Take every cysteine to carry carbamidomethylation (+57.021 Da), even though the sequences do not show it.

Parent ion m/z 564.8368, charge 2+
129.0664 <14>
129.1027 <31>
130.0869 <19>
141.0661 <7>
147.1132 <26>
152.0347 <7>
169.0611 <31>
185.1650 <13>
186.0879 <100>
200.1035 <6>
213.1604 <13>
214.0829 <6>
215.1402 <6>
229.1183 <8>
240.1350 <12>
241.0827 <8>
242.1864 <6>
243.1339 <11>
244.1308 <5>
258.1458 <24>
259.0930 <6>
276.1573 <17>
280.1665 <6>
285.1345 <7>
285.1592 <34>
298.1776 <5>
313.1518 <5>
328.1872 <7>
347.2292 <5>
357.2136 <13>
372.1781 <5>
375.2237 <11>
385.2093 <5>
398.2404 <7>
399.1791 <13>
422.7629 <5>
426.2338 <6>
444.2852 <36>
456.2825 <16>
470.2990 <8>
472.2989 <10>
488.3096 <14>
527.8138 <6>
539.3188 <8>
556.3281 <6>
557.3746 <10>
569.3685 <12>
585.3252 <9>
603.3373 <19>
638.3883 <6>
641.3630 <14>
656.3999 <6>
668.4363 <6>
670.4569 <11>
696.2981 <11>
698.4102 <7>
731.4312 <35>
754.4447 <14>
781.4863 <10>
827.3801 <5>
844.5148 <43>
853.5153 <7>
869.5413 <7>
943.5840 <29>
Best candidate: GQVLKDIVEK - confident
Modified residues: none; Monoisotopic mass: 1127.6550 Da; Intensity explained: 68%; Source protein: Cobalamin binding intrinsic factor (CBLIF, P27352)
Fragment ions:
b2	186.0879
y7	844.5148
y6	731.4312
b3	285.1592
y1-H2O	129.1027
b2-NH3	169.0611
y8	943.5840
y1	147.1132
y2-H2O	258.1458
y5	603.3373
y1-NH3	130.0869
y2	276.1573
VLKD internal	456.2825
y4	488.3096
b6	641.3630
b7	754.4447
VL internal	213.1604
y3-H2O	357.2136
VL-CO internal	185.1650
y3	375.2237
y8 2+	472.2989
y5-H2O	585.3252
DI internal	229.1183
y4-H2O	470.2990
DIV internal	328.1872
b8	853.5153
b4	398.2404
LK internal	242.1864
p-NH3 2+	556.3281
y9-NH3 2+	527.8138
KD internal	244.1308
y7 2+	422.7629

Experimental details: The analysed material came from Homo sapiens. Fragmentation | HCD.